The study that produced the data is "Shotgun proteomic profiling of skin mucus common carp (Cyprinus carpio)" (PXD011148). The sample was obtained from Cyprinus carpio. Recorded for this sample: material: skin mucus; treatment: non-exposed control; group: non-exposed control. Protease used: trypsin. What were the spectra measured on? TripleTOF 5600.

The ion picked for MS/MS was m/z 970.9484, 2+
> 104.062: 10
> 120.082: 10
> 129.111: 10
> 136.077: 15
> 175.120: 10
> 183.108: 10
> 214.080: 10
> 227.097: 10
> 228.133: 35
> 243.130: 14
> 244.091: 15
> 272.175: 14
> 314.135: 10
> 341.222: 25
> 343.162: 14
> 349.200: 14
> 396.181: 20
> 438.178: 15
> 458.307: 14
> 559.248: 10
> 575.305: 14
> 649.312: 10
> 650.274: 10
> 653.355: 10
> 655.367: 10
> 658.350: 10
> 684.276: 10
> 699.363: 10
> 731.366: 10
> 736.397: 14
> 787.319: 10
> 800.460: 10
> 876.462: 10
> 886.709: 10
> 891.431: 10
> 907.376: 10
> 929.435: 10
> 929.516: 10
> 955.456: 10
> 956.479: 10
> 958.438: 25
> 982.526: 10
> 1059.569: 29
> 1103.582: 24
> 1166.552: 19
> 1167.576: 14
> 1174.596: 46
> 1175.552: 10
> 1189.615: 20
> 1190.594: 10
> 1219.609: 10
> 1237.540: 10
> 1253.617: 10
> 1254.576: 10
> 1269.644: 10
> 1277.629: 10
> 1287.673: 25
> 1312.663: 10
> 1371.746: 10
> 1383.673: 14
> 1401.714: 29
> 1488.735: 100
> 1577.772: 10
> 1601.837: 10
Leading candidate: (pyro)-QVQGYESPEFM(ox)NLFPR
Confidence: fairly high, 90%
Modifications: cyclisation to pyroglutamate on the N-terminus and oxidation on M11
Calculated monoisotopic mass: 1939.8774 Da
Share of listed intensity explained: 11%
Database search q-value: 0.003
Precursor neutral mass: 1939.882 Da
Order not fixed by the main ion series: Q1-G4, P8-F14
Peak identities:
Imm-F: 120.082
Imm-Y: 136.077
y1: 175.120
y2: 272.175
b4: 396.181
b5: 559.248
y9: 1166.552
y10: 1253.617